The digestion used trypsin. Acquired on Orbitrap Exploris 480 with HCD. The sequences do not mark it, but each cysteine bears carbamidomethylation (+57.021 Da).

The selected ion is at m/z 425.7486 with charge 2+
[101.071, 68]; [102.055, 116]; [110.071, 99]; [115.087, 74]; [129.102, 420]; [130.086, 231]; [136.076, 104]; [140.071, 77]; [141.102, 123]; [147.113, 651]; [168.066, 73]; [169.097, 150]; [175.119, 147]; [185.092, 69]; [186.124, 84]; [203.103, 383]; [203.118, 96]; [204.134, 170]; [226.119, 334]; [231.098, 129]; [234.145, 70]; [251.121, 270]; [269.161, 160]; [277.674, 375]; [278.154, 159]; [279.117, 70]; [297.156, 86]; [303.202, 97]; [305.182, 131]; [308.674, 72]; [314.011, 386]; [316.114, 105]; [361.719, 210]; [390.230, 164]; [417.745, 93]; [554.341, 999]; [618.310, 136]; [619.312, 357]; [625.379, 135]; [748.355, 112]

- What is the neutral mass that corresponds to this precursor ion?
  Using (m/z − 1.00728) × 2, the mass is 849.483 Da.

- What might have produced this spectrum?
  #1 AGPAPGKPR | 99%

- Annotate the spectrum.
  101.071 a2, 175.119 y1, 226.119 b3, 269.161 y5-NH3²⁺, 277.674 y5²⁺, 297.156 b4, 361.719 y7²⁺, 390.230 y8²⁺, 554.341 y5, 625.379 y6

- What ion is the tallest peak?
  The peak at m/z 554.341 belongs to y5, i.e. the last 5 residues (PGKPR), charge 1+.

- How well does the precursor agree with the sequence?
  The expected m/z is 425.7483, making the error +0.7 ppm.